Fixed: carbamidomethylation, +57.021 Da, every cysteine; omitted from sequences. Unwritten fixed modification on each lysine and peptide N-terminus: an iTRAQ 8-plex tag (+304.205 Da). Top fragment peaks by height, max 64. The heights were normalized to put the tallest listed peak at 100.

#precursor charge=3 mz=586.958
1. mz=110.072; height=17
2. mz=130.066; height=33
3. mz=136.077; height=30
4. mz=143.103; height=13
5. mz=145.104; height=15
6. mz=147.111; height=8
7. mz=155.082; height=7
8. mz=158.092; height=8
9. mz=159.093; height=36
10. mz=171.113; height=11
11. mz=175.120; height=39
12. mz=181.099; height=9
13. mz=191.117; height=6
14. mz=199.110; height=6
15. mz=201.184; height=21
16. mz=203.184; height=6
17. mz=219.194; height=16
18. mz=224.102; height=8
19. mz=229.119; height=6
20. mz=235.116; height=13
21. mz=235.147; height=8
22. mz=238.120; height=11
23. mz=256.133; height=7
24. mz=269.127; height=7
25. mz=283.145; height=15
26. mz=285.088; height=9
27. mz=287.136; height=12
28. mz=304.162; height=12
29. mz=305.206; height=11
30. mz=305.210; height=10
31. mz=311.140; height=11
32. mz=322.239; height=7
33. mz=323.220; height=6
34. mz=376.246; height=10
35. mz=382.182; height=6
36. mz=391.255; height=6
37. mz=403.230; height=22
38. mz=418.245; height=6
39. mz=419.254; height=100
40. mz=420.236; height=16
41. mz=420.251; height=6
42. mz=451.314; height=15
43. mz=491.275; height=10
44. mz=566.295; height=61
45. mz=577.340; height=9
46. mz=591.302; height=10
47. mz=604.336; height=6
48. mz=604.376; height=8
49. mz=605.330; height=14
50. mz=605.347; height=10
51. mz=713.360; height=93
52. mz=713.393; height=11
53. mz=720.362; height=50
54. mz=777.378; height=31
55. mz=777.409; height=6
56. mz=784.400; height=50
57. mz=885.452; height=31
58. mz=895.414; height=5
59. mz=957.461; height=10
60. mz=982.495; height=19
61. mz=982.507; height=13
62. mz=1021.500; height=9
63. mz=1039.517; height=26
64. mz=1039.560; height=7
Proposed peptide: NWDGPTAFYVER
Probability: 99%
Molecular formula: C74[13C]7H115N20[15N]O23 | Theoretical neutral mass: 1757.8680 Da | Backbone bonds with an ion: 11 of 11 | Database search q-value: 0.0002 | Neutral mass: 1757.852 Da | Residues whose order the peaks leave open: none
Peak assignments: y1 175.12, y2 304.16, y3 403.23, y4 566.30, y5 713.36, y6 784.40, y7 885.45, y8 982.50, y9 1039.52, b1 419.25, b2 605.33, b3 720.36, b4 777.38, y1-NH3 158.09, y2-NH3 287.14, y9-H2O 1021.50, b6-H2O 957.46, a1 391.26, a2 577.34, internal-GP 155.08, internal-VE 229.12, internal-FY-CO 283.15, internal-FY 311.14, Imm-Y 136.08, Imm-W 159.09, tag ion 305.21

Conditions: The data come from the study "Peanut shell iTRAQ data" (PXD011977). In terms of species, the sample is from Arachis hypogaea. Sample conditions: run type: fraction series; material: shell; extract: high-pH reversed-phase peptide fraction; itraq channels: mixed treatment conditions. The protease used was trypsin. Data acquired on TripleTOF 5600.